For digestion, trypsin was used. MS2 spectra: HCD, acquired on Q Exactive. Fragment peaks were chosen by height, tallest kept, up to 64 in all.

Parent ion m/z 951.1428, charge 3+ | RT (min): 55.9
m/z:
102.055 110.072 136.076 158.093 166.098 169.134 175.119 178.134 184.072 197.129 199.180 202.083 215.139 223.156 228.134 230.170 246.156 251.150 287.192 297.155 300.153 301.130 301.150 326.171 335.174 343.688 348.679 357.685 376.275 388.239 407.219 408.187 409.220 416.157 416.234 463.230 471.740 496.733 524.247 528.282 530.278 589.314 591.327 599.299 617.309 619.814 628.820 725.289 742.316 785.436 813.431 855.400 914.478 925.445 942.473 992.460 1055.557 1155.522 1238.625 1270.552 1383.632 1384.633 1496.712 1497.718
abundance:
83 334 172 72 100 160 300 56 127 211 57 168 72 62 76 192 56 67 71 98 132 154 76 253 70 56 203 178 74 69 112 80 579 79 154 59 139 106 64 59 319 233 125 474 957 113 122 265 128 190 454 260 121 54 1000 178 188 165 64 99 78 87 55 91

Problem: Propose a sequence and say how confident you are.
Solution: (+229.16)-GENSPVEINSVLLDYHLW(+31.99)DYAR 0.90

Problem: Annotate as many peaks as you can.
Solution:
mz,ion
175.119,y_1
246.156,y_2
409.220,y_3
524.247,y_4
742.316,y_5
855.400,y_6
992.460,y_7
496.733,y_7^2+
1155.522,y_8
1270.552,y_9
1383.632,y_10
1496.712,y_11
287.192,b_1
416.234,b_2
530.278,b_3
617.309,b_4
813.431,b_6
942.473,b_7
1055.557,b_8
158.093,y_1-NH3
725.289,y_5-NH3
599.299,b_4-H2O
925.445,b_7-NH3
1238.625,b_10-H2O
388.239,a_2
589.314,a_4
785.436,a_6
914.478,a_7
169.134,int. PV-CO
184.072,int. NS-H2O
197.129,int. PV
202.083,int. NS
223.156,int. HL-CO
228.134,int. IN
251.150,int. HL
301.130,int. YH
301.150,int. NSV
326.171,int. PVE
416.157,int. DYH
102.055,imm E
110.072,imm H
136.076,imm Y
230.170,tag ion
1384.633,y_10 iso1
1497.718,y_11 iso1

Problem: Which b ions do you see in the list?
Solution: b1, b2, b3, b4, b6, b7 and b8.